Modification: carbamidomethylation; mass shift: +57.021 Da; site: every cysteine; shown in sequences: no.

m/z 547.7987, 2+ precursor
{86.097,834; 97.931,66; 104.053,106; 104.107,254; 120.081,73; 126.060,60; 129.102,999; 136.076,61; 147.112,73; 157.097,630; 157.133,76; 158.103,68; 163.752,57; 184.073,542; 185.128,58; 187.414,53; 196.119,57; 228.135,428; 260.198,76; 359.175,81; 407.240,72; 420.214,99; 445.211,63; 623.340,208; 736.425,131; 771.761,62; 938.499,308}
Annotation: y(1) +K = 147.112, y(2) +L = 260.198, y(5) +EAY = 623.340, y(6) +I = 736.425, y(8) +AM = 938.499, b(1) +[Carbamyl]-I = 157.097, b(2) +A = 228.135, b(3) +M = 359.175, a(1) = 129.102, int(AMIE) = 445.211, L/I immonium = 86.097, M immonium = 104.053, Y immonium = 136.076
Proposed sequence: [Carbamyl]-IAMIEAYLK, probability 90%
Molecular formula: C50H83N11O14S; Explained intensity: 71%; Bonds covered: 6 of 8; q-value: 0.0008; Protein: Cytoplasmic aconitate hydratase (NEMVEDRAFT_v1g93721, A7RU37); Residues: 303-311; Measured neutral mass: 1093.583 Da

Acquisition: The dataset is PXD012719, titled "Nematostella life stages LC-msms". Organism(s): Nematostella vectensis. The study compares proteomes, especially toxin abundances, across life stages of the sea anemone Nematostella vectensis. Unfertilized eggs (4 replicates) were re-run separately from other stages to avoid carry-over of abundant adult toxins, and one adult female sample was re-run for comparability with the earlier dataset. Protease used: trypsin. The data come from Q Exactive. Peaks come from MaxQuant's processed lists, in which most multiply charged fragments are given as 1+.